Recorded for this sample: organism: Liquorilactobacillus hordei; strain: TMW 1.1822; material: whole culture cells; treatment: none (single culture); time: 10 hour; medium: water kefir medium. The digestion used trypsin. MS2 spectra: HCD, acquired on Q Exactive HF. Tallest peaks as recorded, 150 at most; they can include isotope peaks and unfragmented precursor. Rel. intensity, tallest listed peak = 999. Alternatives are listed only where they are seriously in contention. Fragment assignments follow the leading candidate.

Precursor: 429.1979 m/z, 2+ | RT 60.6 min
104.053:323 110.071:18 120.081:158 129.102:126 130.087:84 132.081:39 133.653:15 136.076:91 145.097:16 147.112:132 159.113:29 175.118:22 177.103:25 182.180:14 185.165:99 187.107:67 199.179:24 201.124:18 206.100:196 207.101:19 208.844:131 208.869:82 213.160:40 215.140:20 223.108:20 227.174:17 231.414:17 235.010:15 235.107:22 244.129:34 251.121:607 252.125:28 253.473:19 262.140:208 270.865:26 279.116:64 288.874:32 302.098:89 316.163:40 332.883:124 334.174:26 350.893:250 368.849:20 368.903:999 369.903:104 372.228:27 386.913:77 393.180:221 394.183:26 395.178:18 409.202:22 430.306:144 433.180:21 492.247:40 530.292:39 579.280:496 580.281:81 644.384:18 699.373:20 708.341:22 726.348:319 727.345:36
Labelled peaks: 104.053 -> imm. M, 120.081 -> imm. F, 129.102 -> y1-H2O+, 130.087 -> y1-NH3+, 147.112 -> y1+, 159.113 -> internal SV-CO, 187.107 -> internal SV, 235.107 -> internal FS, 244.129 -> y2-H2O+, 251.121 -> a2+, 252.125 -> a2+ isotope, 262.140 -> y2+, 279.116 -> b2+, 316.163 -> internal FSV-H2O, 334.174 -> internal FSV, 393.180 -> y3+, 394.183 -> y3+ isotope, 492.247 -> y4+, 579.280 -> y5+, 580.281 -> y5+ isotope, 708.341 -> y6-H2O+, 726.348 -> y6+, 727.345 -> y6+ isotope
What it could be:
- MFSVMDK [confident, 99%]
Mods: none; Elemental formula: C37H60N8O11S2; Intensity explained: 52%; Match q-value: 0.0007; Source protein: Transcriptional regulator (BSQ49_00880, A0A3Q8CWW5); Position in protein: 63-69; Precursor neutral mass: 856.381 Da; Order taken from the database: none